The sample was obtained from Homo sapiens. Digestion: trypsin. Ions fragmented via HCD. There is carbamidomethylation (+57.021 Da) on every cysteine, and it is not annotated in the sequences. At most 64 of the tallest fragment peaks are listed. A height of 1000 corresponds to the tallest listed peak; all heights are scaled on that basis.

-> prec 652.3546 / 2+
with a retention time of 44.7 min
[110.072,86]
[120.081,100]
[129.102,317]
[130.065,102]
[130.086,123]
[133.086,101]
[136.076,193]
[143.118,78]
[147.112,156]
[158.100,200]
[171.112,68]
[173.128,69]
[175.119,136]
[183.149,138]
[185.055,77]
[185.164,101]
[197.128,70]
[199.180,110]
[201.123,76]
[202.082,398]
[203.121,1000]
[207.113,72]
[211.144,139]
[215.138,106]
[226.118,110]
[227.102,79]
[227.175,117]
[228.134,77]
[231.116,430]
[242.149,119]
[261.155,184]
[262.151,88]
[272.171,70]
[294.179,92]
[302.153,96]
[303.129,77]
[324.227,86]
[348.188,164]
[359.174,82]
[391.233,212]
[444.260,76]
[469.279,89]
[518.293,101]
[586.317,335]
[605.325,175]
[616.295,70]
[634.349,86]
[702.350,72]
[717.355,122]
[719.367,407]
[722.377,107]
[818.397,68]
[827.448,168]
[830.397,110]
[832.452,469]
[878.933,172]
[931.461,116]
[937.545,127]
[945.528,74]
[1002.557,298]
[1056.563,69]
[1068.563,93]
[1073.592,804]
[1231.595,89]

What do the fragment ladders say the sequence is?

Charge 2+ and m/z 652.3546 put the neutral mass of the precursor at 1302.695 Da.

y ions: C-terminus first, starting mass water plus a proton (19.018):
y1 147.112: +128.094 = K
y2 261.155: +114.043 = N
y3 348.188: +87.033 = S
y5 518.293: +170.105 = possibly A + V, or G + L/I
y6 605.325: +87.032 = S
y7 719.367: +114.042 = N
y8 832.452: +113.085 = L/I
y9 945.528: +113.076 = L/I
y10 1002.557: +57.029 = G
y11 1073.592: +71.035 = A
From the last y ion to the intact peptide (MH+): 230.11 = possibly E + T, or M + V

Here is the b series, read from the N-terminus and starting from a proton (1.007):
b2 231.116: +230.109 = possibly E + T, or M + V
b3 302.153: +71.037 = A
b4 359.174: +57.021 = G

From these steps alone: [gap 230.109]AGLLNS[gap 170.105]SNK. Each L may be isoleucine.

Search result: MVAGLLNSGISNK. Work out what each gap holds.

Gap 230.109 -> MV (230.109)
Gap 170.105 -> GI (170.106)
Its calculated mass is 1302.697 Da, and the precursor gives 1302.695.

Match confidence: high, 99%
Identified fragments: 129.102 -> y1-H2O, 130.086 -> y1-NH3, 143.118 -> internal VA-CO, 147.112 -> y1, 171.112 -> internal VA, 173.128 -> internal IS-CO, 199.180 -> internal LL-CO, 201.123 -> internal IS, 202.082 -> internal NS, 203.121 -> a2, 227.175 -> internal LL, 228.134 -> internal LN, 231.116 -> b2, 242.149 -> internal AGL, 261.155 -> y2, 302.153 -> b3, 348.188 -> y3, 359.174 -> b4, 518.293 -> y5, 605.325 -> y6, 719.367 -> y7, 832.452 -> y8, 945.528 -> y9, 1002.557 -> y10, 1056.563 -> y11-NH3, 1073.592 -> y11